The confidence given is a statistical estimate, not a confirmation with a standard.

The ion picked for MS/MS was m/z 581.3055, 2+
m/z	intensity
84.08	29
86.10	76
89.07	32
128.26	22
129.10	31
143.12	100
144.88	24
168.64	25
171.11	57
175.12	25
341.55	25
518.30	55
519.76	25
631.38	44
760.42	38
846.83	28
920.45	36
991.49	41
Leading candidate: GIAC(cam)EISKQR
How sure: 0.99
PTMs: carbamidomethylation on C4
Chemical formula: C47H84N16O16S
Bond coverage: 6 of 9
Protein: Complement component C9 (C9, Q62930)
Residues: 545-554
Precursor neutral mass: 1160.596 Da
Labelled peaks:
175.12,y1 +R
518.30,y4 +SKQ
631.38,y5 +I
760.42,y6 +E
920.45,y7 +C(cam)
991.49,y8 +A
171.11,b2 +GI
143.12,a2
84.08,imm K-17
86.10,imm L/I

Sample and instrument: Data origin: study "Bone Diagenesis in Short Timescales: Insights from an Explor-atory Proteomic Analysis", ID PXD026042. The sample is from Rattus rattus. Bone decalcified in 10% formic acid; the insoluble pellet was extracted with guanidine hydrochloride, buffer-exchanged, reduced, alkylated, trypsin-digested and C18-desalted; nanoLC-MS/MS on a Q Exactive Plus with a top-10 DDA method. Sample conditions: material: limb bone; extract: acid-insoluble guanidine hydrochloride extract. enzyme=trypsin.